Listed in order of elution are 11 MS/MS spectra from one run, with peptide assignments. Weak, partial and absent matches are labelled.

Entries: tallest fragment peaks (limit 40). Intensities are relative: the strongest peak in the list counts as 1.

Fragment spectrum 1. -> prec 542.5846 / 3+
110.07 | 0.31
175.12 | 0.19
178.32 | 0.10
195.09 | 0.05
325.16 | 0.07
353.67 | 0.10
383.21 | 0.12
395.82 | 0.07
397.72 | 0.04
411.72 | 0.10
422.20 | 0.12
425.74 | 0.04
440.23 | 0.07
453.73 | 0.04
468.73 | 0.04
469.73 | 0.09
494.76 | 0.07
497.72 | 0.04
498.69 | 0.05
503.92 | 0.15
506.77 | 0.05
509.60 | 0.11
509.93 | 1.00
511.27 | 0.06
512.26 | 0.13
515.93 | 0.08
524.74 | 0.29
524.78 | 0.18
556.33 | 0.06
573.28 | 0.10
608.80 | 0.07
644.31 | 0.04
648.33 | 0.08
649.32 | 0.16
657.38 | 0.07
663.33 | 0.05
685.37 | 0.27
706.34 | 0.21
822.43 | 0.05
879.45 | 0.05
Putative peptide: [+229.1629]-DS[+79.9663]TEHVHQAHR (60%) / [+229.1629]-DST[+79.9663]EHVHQAHR (40%)
Species: Mus musculus
Annotation under the best match: 175.12 [y1], 383.21 [y3], 511.27 [y4], 648.33 [y5], 644.31 [b4-H3PO4], 573.28 [b8-H3PO4^2+], 608.80 [b9-H3PO4^2+], 509.93 [precursor-H3PO4^3+], 110.07 [H immonium]

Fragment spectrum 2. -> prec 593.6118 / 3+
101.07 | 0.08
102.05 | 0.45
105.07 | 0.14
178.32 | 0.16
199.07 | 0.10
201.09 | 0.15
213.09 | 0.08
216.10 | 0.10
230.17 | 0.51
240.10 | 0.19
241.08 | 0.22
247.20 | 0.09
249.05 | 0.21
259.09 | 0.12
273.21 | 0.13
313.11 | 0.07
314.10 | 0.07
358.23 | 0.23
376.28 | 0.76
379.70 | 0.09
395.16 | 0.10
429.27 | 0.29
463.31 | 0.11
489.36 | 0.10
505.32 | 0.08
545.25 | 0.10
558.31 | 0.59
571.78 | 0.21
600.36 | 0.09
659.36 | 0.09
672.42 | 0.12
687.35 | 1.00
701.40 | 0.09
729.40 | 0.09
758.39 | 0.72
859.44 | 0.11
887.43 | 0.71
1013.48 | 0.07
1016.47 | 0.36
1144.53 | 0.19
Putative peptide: [+229.1629]-QAEEAEEQSNTNLS (99%)
Calculated mass: 1777.8169 Da | Bond coverage: 8 of 13 | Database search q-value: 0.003 | Species: Mus musculus
Annotation: 358.23 [b1], 429.27 [b2], 558.31 [b3], 687.35 [b4], 758.39 [b5], 887.43 [b6], 1016.47 [b7], 1144.53 [b8], 659.36 [a4], 859.44 [a6], 201.09 [int(AE)], 216.10 [int(QS)], 241.08 [int(EE-H2O)], 259.09 [int(EE)], 101.07 [Q immonium], 102.05 [E immonium], 230.17 [intact tag]

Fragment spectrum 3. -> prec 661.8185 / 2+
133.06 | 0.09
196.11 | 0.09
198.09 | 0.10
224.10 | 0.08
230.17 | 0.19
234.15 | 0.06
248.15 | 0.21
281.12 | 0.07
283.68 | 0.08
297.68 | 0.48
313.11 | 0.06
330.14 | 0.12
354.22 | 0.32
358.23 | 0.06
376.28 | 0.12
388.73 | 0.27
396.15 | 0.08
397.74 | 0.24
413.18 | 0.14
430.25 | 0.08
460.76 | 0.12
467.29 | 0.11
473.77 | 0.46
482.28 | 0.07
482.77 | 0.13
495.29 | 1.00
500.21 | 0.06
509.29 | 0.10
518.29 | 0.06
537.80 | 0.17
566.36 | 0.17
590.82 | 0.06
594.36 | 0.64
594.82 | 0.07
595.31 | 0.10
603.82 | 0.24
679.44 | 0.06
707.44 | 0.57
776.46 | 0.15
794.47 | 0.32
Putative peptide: [+229.1629]-AGHVLSTS[+79.9663]AGN (90%) / [+229.1629]-AGHVLST[+79.9663]SAGN (5%)
Calculated mass: 1321.6230 Da | Bond coverage: 6 of 10 | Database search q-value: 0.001 | Species: Mus musculus
Annotation under the best match: 133.06 [y1], 358.23 [b2], 495.29 [b3], 594.36 [b4], 707.44 [b5], 354.22 [b5^2+], 794.47 [b6], 397.74 [b6^2+], 330.14 [y4-H3PO4], 776.46 [b6-H2O], 388.73 [b6-H2O^2+], 482.77 [b8-H3PO4^2+], 518.29 [b9-H3PO4^2+], 467.29 [a3], 566.36 [a4], 679.44 [a5], 230.17 [intact tag]

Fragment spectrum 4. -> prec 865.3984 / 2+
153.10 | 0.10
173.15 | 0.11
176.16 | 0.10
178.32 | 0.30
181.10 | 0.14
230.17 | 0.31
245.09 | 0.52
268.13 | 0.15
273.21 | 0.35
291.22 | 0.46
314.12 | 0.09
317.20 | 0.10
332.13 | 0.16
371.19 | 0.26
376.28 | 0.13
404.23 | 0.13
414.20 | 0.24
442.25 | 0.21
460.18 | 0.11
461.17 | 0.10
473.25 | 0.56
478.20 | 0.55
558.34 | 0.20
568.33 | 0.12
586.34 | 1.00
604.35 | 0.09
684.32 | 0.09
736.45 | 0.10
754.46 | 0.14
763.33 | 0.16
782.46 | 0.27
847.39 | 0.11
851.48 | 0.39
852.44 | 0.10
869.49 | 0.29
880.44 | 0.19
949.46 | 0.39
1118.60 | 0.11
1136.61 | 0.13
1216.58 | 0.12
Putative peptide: [+229.1629]-SSS[+79.9663]LPVSPTSPM[+15.9949]SQ (95%)
Calculated mass: 1728.7844 Da | Bond coverage: 6 of 13 | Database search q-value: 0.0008 | Species: Mus musculus
Annotation: 478.20 [y4], 763.33 [y7], 317.20 [b1], 404.23 [b2], 684.32 [b4], 880.44 [b6], 414.20 [y4-CH4SO], 460.18 [y4-H2O], 461.17 [y4-NH3], 473.25 [b3-H3PO4], 586.34 [b4-H3PO4], 782.46 [b6-H3PO4], 869.49 [b7-H3PO4], 949.46 [b7-H2O], 852.44 [a6], 245.09 [int(PM[+15.9949])], 314.12 [int(SPM[+15.9949]-H2O)], 332.13 [int(SPM[+15.9949])], 230.17 [intact tag]

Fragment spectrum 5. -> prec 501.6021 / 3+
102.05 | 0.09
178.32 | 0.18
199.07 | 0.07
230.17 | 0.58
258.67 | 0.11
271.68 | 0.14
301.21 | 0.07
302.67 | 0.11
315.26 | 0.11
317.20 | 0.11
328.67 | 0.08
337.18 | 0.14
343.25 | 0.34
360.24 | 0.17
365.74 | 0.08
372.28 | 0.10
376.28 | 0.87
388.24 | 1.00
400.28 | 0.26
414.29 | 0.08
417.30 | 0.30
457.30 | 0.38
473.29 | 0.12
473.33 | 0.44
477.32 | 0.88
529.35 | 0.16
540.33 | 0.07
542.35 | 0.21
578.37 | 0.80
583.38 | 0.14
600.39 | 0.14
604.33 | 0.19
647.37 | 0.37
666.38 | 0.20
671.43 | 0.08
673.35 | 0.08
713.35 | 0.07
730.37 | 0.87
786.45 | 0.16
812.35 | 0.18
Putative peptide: [+229.1629]-INM[+15.9949]C[+45.9877]GLTTK[+229.1629] at M+2 (99%)
Calculated mass: 1499.7916 Da | Bond coverage: 6 of 8 | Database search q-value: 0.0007 | Species: Mus musculus
Annotation: 376.28 [y1], 477.32 [y2], 578.37 [y3], 343.25 [b1], 457.30 [b2], 604.33 [b3], 365.74 [y5-H2O^2+], 540.33 [b3-CH4SO], 315.26 [a1], 230.17 [intact tag]

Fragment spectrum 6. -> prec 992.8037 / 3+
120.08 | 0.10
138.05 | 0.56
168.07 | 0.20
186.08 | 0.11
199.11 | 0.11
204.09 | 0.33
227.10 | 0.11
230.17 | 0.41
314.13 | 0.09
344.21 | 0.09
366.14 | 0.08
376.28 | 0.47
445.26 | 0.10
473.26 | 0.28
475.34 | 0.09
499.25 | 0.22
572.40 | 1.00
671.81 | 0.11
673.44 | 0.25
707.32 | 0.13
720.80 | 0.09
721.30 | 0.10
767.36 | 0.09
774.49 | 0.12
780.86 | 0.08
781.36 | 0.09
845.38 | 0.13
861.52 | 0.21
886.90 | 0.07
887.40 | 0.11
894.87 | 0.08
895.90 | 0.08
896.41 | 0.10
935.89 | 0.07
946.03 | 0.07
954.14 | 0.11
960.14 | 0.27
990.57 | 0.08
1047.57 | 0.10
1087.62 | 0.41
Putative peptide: [+229.1629]-NEPRSS[+79.9663]DSEEAFETPESTTPVK[+229.1629] at M+1 (55%) / [+229.1629]-NEPRS[+79.9663]SDSEEAFETPESTTPVK[+229.1629] at M+1 (45%)
Species: Mus musculus
Annotation under the best match: 376.28 [y1], 475.34 [y2], 572.40 [y3], 673.44 [y4], 774.49 [y5], 861.52 [y6], 990.57 [y7], 1087.62 [y8], 344.21 [b1], 473.26 [b2], 720.80 [b10^2+], 499.25 [b7-H3PO4^2+], 671.81 [b10-H3PO4^2+], 707.32 [b11-H3PO4^2+], 780.86 [b12-H3PO4^2+], 845.38 [b13-H3PO4^2+], 895.90 [b14-H3PO4^2+], 935.89 [b14-H2O^2+], 445.26 [a2], 199.11 [int(TP)], 227.10 [int(EP)], 314.13 [int(PES)], 120.08 [F immonium], 230.17 [intact tag], 721.30 [b10^2+ 13C], 781.36 [b12-H3PO4^2+ 13C], 896.41 [b14-H3PO4^2+ 13C]

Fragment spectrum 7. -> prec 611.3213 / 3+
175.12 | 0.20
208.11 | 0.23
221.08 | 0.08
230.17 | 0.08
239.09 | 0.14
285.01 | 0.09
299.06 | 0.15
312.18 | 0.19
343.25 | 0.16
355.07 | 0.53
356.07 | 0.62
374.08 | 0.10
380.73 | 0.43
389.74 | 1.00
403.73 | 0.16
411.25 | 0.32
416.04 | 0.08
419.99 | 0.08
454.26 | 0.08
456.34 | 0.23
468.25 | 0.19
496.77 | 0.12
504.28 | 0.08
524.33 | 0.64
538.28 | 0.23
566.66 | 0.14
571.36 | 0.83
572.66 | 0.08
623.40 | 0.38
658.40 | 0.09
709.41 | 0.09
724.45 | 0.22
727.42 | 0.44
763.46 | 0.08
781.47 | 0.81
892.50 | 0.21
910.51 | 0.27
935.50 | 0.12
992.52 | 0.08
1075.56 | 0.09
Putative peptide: [+229.1629]-LLN[+0.9840]S[+79.9663]SPEGTVLVHR (90%)
Calculated mass: 1830.9444 Da | Bond coverage: 12 of 13 | Species: Mus musculus
Annotation: 175.12 [y1], 312.18 [y2], 411.25 [y3], 524.33 [y4], 623.40 [y5], 724.45 [y6], 781.47 [y7], 910.51 [y8], 504.28 [y9^2+], 343.25 [b1], 456.34 [b2], 571.36 [b3], 763.46 [y7-H2O], 892.50 [y8-H2O], 727.42 [b5-H3PO4], 230.17 [intact tag]

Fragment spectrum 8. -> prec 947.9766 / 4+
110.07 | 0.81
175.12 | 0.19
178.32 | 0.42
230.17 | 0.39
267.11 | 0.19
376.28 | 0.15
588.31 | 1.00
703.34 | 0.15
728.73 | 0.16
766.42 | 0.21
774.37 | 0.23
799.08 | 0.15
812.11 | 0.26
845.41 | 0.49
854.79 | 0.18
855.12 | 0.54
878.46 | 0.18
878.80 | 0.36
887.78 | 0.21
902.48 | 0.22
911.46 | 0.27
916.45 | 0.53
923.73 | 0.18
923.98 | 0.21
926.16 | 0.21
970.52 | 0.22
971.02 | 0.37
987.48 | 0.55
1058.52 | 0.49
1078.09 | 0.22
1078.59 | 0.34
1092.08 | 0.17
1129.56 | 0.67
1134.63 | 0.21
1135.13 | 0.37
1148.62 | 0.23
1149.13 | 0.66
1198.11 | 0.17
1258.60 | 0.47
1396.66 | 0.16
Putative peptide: [+229.1629]-SPLRT[+79.9663]SLASLRSEQSN[+0.9840]GSVLHEAAAAAADSPAGTR (65%) / [+229.1629]-S[+79.9663]PLRTSLASLRSEQSNGSVLHEAAAAAADSPAGTR at M+1 (20%) / anything else (15%)
Species: Mus musculus
Annotation under the best match: 175.12 [y1], 588.31 [y6], 703.34 [y7], 774.37 [y8], 845.41 [y9], 916.45 [y10], 987.48 [y11], 1058.52 [y12], 1129.56 [y13], 1258.60 [y14], 970.52 [b16-H3PO4^2+], 1092.08 [b19-H3PO4^2+], 1148.62 [b20-H3PO4^2+], 267.11 [int(HE)], 110.07 [H immonium], 230.17 [intact tag], 971.02 [b16-H3PO4^2+ 13C]

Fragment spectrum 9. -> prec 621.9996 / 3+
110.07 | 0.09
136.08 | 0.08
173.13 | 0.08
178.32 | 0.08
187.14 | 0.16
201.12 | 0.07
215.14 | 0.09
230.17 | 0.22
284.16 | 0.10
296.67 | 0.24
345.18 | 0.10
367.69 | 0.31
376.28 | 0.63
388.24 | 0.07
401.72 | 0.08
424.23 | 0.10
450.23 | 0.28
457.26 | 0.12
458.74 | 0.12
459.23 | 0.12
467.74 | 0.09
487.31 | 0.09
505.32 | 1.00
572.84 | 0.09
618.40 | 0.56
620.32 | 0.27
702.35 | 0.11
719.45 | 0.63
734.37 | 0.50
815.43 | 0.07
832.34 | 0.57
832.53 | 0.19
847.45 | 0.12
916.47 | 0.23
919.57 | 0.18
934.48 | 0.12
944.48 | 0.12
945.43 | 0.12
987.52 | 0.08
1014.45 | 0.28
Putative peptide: [+229.1629]-SAS[+79.9663]YNLSLTLQ[+0.9840]K[+229.1629] (90%)
Calculated mass: 1862.9796 Da | Bond coverage: 8 of 11 | Species: Mus musculus
Annotation: 376.28 [y1], 505.32 [y2], 618.40 [y3], 719.45 [y4], 832.53 [y5], 919.57 [y6], 388.24 [b2], 832.34 [b5], 945.43 [b6], 487.31 [y2-H2O], 457.26 [b3-H3PO4], 620.32 [b4-H3PO4], 734.37 [b5-H3PO4], 847.45 [b6-H3PO4], 934.48 [b7-H3PO4], 1014.45 [b7-H2O], 173.13 [int(LS-CO)], 187.14 [int(LT-CO)], 201.12 [int(LS)], 215.14 [int(LT)], 136.08 [Y immonium], 230.17 [intact tag]

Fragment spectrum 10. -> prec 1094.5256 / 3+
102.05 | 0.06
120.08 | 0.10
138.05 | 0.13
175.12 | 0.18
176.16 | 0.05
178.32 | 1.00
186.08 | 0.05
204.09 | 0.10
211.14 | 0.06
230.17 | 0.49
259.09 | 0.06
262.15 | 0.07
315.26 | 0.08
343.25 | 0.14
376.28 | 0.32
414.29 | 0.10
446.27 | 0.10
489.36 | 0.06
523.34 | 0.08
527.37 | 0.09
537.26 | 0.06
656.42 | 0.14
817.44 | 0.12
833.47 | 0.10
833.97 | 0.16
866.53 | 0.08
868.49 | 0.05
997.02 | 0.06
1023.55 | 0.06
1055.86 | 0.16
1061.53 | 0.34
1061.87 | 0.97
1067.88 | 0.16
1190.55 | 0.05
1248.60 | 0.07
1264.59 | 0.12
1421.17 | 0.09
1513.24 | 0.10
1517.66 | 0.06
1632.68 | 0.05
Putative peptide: [+229.1629]-LALEARPLLSQEDS[+79.9663]EEEEN[+0.9840]ELEALSR at M+1 (90%)
Calculated mass: 3279.5598 Da | Bond coverage: 10 of 25 | Species: Mus musculus
Annotation: 175.12 [y1], 262.15 [y2], 446.27 [y4], 817.44 [y7], 1190.55 [y10], 343.25 [b1], 414.29 [b2], 527.37 [b3], 656.42 [b4], 833.47 [b13^2+], 1517.66 [y13-H3PO4], 1632.68 [y14-H3PO4], 866.53 [b6-NH3], 997.02 [b16-H3PO4^2+], 315.26 [a1], 1061.53 [precursor-H3PO4^3+], 102.05 [E immonium], 230.17 [intact tag], 833.97 [b13^2+ 13C], 1061.87 [precursor-H3PO4^3+ 13C]

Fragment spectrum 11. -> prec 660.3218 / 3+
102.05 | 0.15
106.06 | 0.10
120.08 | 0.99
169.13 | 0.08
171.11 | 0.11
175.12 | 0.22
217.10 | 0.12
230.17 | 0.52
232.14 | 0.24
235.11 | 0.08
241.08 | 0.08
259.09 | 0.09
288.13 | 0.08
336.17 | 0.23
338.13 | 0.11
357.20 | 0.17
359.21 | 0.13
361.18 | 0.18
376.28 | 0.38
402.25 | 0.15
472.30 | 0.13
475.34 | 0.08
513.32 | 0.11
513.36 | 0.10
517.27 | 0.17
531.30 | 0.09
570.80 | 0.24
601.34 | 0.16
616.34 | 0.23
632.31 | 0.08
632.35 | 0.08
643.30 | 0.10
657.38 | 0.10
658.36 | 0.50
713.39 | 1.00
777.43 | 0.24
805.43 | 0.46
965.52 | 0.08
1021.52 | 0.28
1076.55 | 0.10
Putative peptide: [+229.1629]-EIQ[+0.9840]GFFS[+79.9663]FPVDNLR (90%)
Calculated mass: 1977.9440 Da | Bond coverage: 10 of 13 | Species: Mus musculus
Annotation: 175.12 [y1], 402.25 [y3], 517.27 [y4], 616.34 [y5], 713.39 [y6], 357.20 [y6^2+], 359.21 [b1], 472.30 [b2], 601.34 [b3], 658.36 [b4], 805.43 [b5], 1076.55 [y9-H3PO4], 1021.52 [b7-H3PO4], 777.43 [a5], 102.05 [E immonium], 120.08 [F immonium], 230.17 [intact tag]

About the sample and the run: The sample comes from Mus musculus. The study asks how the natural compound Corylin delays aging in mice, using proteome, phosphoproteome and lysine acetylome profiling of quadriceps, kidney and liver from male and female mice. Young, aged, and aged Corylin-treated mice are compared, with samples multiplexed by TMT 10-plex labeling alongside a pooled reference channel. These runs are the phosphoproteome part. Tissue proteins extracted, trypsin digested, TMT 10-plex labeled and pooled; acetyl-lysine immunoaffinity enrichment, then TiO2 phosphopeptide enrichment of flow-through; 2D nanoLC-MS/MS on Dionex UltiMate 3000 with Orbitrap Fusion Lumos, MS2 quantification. Sample conditions: strain: C57BL/6J; material: quadriceps muscle; extract: TiO2 phosphopeptide enrichment (acetyl-lysine flow-through); sex: female; mixed groups: young, aged, aged + Corylin, pooled reference. The protein sample was treated with trypsin for digestion. Data were collected on Orbitrap Fusion Lumos.